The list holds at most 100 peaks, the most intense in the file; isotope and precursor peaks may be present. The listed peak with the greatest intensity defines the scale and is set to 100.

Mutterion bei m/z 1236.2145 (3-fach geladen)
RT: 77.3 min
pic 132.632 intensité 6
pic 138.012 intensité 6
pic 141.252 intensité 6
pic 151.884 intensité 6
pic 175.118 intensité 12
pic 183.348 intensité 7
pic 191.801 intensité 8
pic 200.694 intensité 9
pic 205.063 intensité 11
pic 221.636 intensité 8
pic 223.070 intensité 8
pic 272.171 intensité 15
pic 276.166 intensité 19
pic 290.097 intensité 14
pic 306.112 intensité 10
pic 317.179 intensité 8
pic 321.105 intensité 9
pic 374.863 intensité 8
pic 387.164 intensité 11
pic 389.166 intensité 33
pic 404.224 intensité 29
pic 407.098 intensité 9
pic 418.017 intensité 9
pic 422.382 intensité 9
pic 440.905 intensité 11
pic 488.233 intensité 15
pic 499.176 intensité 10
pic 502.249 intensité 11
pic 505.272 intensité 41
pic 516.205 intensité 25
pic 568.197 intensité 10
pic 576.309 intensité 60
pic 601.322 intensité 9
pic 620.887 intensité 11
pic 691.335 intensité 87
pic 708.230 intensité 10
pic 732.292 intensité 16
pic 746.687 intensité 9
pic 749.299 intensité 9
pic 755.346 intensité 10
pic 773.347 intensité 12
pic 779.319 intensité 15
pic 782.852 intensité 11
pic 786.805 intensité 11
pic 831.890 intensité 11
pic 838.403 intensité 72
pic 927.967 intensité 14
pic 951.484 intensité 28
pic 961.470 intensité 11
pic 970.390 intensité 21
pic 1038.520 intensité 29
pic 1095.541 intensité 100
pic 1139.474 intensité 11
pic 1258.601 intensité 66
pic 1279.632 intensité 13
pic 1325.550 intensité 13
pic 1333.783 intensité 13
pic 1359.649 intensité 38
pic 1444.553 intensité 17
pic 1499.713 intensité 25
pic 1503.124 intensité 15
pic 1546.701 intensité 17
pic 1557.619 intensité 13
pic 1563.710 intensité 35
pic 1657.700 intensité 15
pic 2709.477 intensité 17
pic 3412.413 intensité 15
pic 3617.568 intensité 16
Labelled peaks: 175.12 is y1; 276.17 is y2; 404.22 is y3; 505.27 is y4; 576.31 is y5; 691.34 is y6; 838.40 is y7; 951.48 is y8; 1038.52 is y9; 1095.54 is y10; 1258.60 is y11; 1359.65 is y12; 1563.71 is y14; 831.89 is y15 2+; 387.16 is b4; 516.21 is b5; 970.39 is b9; 1444.55 is b13; 1557.62 is b14; 1499.71 is y14-CH4SO; 773.35 is y14-H2O 2+; 499.18 is b5-NH3; 732.29 is b7-H2O; 205.06 is int GM(+15.99); 290.10 is int SSD; 306.11 is int GM(+15.99)T; 389.17 is int VSSD
Leading candidate: NASNESFGYTEDEIVSSDVVGM(+15.99)TYGSLFDATQTR
Probability: 99%
Error: -1.3 ppm
Share of listed intensity explained: 66%
Bond coverage: 19 of 33
Order not shown by the fragments: N1-N4, S6-Y9, T10-E13, V15-V19, G21-M22

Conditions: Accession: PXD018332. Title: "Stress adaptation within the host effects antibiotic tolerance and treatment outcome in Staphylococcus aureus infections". Biological source: Staphylococcus aureus. Recorded for this sample: extract: insoluble protein fraction, trypsin digest. Enzymatic digestion was performed using trypsin. Instrument for these spectra: Q Exactive.